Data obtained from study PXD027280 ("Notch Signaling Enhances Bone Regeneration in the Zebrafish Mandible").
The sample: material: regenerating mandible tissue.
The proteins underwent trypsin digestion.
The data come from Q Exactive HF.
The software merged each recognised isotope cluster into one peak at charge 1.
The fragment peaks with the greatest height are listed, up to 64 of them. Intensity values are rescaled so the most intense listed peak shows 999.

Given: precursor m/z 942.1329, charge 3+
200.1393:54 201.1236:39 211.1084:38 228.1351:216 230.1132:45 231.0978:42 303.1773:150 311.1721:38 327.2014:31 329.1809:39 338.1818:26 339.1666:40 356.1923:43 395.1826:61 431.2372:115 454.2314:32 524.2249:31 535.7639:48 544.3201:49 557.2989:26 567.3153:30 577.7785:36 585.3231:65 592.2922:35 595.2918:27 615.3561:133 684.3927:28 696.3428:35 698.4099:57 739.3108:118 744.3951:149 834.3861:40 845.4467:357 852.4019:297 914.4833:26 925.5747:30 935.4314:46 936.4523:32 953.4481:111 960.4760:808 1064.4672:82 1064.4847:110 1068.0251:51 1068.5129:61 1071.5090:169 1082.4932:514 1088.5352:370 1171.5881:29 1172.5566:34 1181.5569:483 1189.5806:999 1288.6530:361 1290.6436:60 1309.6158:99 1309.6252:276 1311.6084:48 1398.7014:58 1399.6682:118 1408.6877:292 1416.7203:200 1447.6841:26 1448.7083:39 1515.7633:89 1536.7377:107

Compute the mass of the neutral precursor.
The expression (m/z − 1.00728) × 3 evaluates to 2823.377 Da.

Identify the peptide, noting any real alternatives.
AWHESQITEVQVQVTQN(deam)TEALQGAR
Posterior probability: 0.99
Other candidates: n/a

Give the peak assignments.
200.1393 internal VQ-CO, 201.1236 internal VT, 228.1351 internal VQ, 230.1132 internal TQ, 231.0978 internal TE, 303.1773 y3, 311.1721 internal SQI-H2O, 327.2014 internal VQV, 329.1809 internal SQI, 356.1923 internal QVQ, 395.1826 b3, 431.2372 y4, 524.2249 b4, 535.7639 y10-H2O(2+), 544.3201 y5, 595.2918 y11(2+), 615.3561 y6, 739.3108 b6, 744.3951 y7, 834.3861 b7-H2O, 845.4467 y8, 852.4019 b7, 935.4314 b8-H2O, 936.4523 parent-NH3(3+), 953.4481 b8, 960.4760 y9, 1064.4847 b9-H2O, 1071.5090 y10-NH3, 1082.4932 b9, 1088.5352 y10, 1172.5566 y11-NH3, 1181.5569 b10, 1189.5806 y11, 1288.6530 y12, 1309.6158 b11, 1398.7014 y13-H2O, 1399.6682 y13-NH3, 1408.6877 b12, 1416.7203 y13, 1515.7633 y14, 1536.7377 b13

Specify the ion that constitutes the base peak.
m/z 1189.5806 corresponds to y11, i.e. the last 11 residues (TQNTEALQGAR), charge 1+.

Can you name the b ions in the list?
b3, b4, b6, b7, b8, b9, b10, b11, b12 and b13.